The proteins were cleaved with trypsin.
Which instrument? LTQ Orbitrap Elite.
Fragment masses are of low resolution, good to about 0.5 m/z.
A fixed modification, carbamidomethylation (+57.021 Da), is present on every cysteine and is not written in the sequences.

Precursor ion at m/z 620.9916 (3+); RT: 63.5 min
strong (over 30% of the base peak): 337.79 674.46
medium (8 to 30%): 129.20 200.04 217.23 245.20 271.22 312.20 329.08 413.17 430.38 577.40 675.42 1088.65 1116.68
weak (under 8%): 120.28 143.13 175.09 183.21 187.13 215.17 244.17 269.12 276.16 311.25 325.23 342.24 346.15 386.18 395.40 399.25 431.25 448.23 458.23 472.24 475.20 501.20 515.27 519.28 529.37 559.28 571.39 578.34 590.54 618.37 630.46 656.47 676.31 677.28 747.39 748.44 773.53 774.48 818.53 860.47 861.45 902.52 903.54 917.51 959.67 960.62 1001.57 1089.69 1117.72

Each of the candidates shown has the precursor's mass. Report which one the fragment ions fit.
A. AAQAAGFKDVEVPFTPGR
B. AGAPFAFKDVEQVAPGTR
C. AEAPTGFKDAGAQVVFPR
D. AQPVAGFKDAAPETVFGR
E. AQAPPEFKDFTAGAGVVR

(A)
Matched fragment ions of the b and y series: 20 for A, 9 for B, 5 for C, 4 for D and 8 for E.

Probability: 0.99
Fragment matches:
430.38,y4
577.40,y5
674.46,y6
337.79,y6(2+)
773.53,y7
902.52,y8
1001.57,y9
1116.68,y10
143.13,b2
271.22,b3
342.24,b4
413.17,b5
860.47,b9
959.67,b10
1088.65,b11
215.17,y2-NH3
311.25,y3-H2O
312.20,y3-NH3
656.47,y6-H2O
325.23,b4-NH3
120.28,imm F
431.25,y4 iso1
578.34,y5 iso1
675.42,y6 iso1
903.54,y8 iso1
960.62,b10 iso1
1089.69,b11 iso1
1117.72,y10 iso1